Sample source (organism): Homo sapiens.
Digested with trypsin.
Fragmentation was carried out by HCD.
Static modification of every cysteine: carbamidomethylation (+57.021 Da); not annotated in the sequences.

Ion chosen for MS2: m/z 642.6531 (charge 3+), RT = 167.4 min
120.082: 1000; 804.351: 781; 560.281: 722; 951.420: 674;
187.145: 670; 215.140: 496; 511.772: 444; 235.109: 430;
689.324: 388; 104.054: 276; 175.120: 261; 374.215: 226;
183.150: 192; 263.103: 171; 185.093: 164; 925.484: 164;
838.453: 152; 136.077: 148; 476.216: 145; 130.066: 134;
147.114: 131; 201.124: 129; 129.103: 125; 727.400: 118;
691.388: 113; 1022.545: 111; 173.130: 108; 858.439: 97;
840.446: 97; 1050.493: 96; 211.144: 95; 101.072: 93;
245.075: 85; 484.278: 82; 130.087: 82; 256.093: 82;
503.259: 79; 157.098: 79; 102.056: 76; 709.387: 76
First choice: TLVSTVGSMVFN[Deamidated]EGEAQR [secure, 99%]
Modified residues: deamidation on N12; Calculated monoisotopic mass: 1924.9200 Da; Precursor mass error: +9.0 ppm; Bond coverage: 9 of 17; Source protein: Ribosome-binding protein 1 (RRBP1, Q9P2E9); Location: 652-669; Species: Homo sapiens; Order not fixed by the main ion series: T1-L2, V3-M9, A16-Q17
Assignments: Q immonium at 101.072, E immonium at 102.056, M immonium at 104.054, F immonium at 120.082, int VG-CO at 129.103, int VG at 157.098, int TV-CO at 173.130, y1 at 175.120, a2 at 187.145, int TV at 201.124, b2 at 215.140, int FN[Deamidated]-CO at 235.109, int N[Deamidated]E at 245.075, int FN[Deamidated] at 263.103, y3 at 374.215, y8 2+ at 476.216, b5-H2O at 484.278, y4 at 503.259, y5 at 560.281, y6 at 689.324, b8-H2O at 727.400, y7 at 804.351, b9-H2O at 858.439, y8 at 951.420, y9 at 1050.493